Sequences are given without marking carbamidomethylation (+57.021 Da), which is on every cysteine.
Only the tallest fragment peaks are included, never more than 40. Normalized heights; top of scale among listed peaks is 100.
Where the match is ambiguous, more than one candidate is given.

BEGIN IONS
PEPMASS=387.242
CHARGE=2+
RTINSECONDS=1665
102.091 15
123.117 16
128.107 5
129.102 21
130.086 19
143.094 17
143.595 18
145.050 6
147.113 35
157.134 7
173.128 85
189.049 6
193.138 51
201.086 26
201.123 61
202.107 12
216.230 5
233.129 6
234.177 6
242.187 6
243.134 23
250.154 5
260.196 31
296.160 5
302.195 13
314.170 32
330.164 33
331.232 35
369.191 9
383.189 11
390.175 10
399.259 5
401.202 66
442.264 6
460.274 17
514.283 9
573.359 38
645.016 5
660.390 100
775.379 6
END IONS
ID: ISLEAIK
Conf.: near certain, 99%
PTMs: none | Molecular formula: C35H64N8O11 | Calculated monoisotopic mass: 772.4695 Da | Cleavages seen: 6 of 6 | Protein match: RNA helicase (DASC09_000610, A0AAV5QD93) | Residues: 313-319 | Residues the ladder does not order: none
Identified fragments:
- 129.10: y1-18
- 130.09: y1-17
- 147.11: y1
- 173.13: a2
- 201.09: int(EA)
- 201.12: b2
- 242.19: y2-18
- 243.13: int(LE)
- 260.20: y2
- 296.16: int(LEA-18)
- 314.17: int(LEA)
- 330.16: int(SLE)
- 331.23: y3
- 401.20: int(SLEA)
- 442.26: y4-18
- 460.27: y4
- 514.28: b5
- 573.36: y5
- 660.39: y6

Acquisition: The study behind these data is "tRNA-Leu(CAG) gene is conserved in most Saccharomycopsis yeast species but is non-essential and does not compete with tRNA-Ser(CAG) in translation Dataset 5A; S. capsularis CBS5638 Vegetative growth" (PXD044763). The sample was prepared from Saccharomycopsis capsularis. Experimental condition: strain: CBS5638; material: cells; time: 3 days (vegetative growth); medium: YPD agar. The sample was digested using trypsin. Spectra from Q Exactive, fragmentation method HCD.